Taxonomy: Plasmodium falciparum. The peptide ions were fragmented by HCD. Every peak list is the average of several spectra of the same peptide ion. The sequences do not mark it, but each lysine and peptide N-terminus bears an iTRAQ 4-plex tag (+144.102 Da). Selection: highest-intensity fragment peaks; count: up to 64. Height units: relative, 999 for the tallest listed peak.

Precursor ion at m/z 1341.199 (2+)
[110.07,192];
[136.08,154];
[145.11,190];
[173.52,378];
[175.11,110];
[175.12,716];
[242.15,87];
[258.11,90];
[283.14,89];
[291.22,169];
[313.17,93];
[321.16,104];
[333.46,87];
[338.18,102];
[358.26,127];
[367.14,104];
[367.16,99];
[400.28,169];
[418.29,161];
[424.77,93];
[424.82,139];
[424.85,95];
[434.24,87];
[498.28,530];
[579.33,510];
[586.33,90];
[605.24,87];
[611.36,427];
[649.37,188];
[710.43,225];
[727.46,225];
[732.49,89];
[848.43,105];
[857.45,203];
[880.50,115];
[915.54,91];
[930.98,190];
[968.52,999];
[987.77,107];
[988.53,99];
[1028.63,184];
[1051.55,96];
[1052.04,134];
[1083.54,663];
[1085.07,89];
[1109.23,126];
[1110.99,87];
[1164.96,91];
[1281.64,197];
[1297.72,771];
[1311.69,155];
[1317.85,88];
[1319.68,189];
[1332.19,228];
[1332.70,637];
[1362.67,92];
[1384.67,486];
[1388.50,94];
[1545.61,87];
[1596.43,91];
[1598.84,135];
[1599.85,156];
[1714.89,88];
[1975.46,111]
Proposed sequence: VRDLVSTLGPDVSDDFLEQLYR
Probability correct: 99%
Molecular formula: C116[13C]3H189N30[15N]O39 | Calculated monoisotopic mass: 2680.3830 Da | Backbone bonds with an ion: 11 of 21 | Residues the ladder does not order: V1-R2, D3-V5, S6-T7, G9-D11, V12-D14, L17-E18, Q19-L20
Fragment assignments:
136.08 immonium Y
145.11 whole tag
175.12 y1
242.15 internal QL
258.11 internal EQ
321.16 y2-NH3
338.18 y2
400.28 b2
434.24 y3-NH3
498.28 b3-NH3
579.33 y4
611.36 b4-NH3
649.37 b11^2
710.43 b5-NH3
727.46 b5
848.43 b15-H2O^2
857.45 b15^2
915.54 b7
930.98 b16^2
968.52 y7
1028.63 b8
1052.04 b18^2
1083.54 y8
1297.72 b11
1332.19 p-H2O^2
1332.70 p-NH3^2
1384.67 y11
1598.84 b14
1599.85 b14 M+1